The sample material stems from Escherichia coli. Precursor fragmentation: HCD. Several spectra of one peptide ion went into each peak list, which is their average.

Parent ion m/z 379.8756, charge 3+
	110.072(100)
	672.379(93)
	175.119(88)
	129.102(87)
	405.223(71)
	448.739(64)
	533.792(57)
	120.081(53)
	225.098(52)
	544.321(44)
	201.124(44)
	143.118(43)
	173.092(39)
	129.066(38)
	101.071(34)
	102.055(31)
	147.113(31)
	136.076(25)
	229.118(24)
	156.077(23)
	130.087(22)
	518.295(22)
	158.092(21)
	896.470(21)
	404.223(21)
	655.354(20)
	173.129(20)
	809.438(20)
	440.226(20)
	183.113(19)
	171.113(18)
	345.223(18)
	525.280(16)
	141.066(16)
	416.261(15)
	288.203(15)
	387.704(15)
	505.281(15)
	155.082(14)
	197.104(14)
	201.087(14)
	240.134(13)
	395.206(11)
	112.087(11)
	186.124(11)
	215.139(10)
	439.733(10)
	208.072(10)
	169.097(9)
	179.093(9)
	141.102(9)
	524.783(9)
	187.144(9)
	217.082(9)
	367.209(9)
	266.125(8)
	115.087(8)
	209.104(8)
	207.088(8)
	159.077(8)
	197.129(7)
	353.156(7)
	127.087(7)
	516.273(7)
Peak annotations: 110.072 -> immonium H | 672.379 -> y5 | 175.119 -> y1 | 405.223 -> y6^2 | 448.739 -> y7^2 | 533.792 -> y9^2 | 225.098 -> int. SH | 544.321 -> y4 | 201.124 -> int. LS | 143.118 -> int. GL-CO | 129.066 -> b2 | 101.071 -> a2 | 158.092 -> y1-NH3 | 896.470 -> y7 | 655.354 -> y5-NH3 | 173.129 -> int. LS-CO | 809.438 -> y6 | 440.226 -> y7-NH3^2 | 183.113 -> int. LS-H2O | 171.113 -> int. GL | 525.280 -> y9-NH3^2 | 416.261 -> y3 | 288.203 -> y2 | 505.281 -> y8^2 | 197.104 -> int. SH-CO | 395.206 -> int. GLSH | 112.087 -> immonium R-NH3 | 439.733 -> y7-H2O^2 | 524.783 -> y9-H2O^2 | 266.125 -> int. HQ | 207.088 -> int. SH-H2O | 353.156 -> int. SHQ
Peptide candidates:
1) AGLSHQQQLR (0.99)
Modifications: none; Bonds covered: 9 of 9; Protein's organism: Escherichia coli